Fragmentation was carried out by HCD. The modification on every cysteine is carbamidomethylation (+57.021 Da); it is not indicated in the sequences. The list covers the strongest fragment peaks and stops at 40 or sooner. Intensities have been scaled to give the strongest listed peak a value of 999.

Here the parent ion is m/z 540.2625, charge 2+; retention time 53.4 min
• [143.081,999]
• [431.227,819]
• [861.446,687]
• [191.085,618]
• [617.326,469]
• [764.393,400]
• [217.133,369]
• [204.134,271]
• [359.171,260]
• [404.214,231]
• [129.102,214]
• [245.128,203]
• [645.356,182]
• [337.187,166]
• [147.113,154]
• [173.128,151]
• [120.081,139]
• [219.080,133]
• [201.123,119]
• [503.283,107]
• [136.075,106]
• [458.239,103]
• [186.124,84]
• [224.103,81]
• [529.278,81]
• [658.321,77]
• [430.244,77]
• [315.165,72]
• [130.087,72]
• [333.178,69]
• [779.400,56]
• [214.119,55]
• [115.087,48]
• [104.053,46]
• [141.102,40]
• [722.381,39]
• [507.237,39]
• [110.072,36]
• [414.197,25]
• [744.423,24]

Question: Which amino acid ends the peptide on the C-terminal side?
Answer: K, lysine.

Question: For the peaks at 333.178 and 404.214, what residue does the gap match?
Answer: The difference is 71.036, which corresponds to alanine (A), residue mass 71.037.

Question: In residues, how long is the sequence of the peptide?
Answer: It contains 10 residues.

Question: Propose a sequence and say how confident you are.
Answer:
  SMPFNVAEGK	0.99

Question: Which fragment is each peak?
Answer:
- 147.113: y1
- 204.134: y2
- 333.178: y3
- 404.214: y4
- 503.283: y5
- 617.326: y6
- 764.393: y7
- 861.446: y8
- 431.227: y8++
- 219.080: b2
- 129.102: y1-H2O
- 130.087: y1-NH3
- 186.124: y2-H2O
- 315.165: y3-H2O
- 191.085: a2
- 214.119: internal NV
- 217.133: internal PF-CO
- 245.128: internal PF
- 359.171: internal PFN
- 414.197: internal NVAE
- 458.239: internal PFNV
- 529.278: internal PFNVA
- 658.321: internal PFNVAE
- 104.053: imm M
- 120.081: imm F

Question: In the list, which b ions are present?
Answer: b2.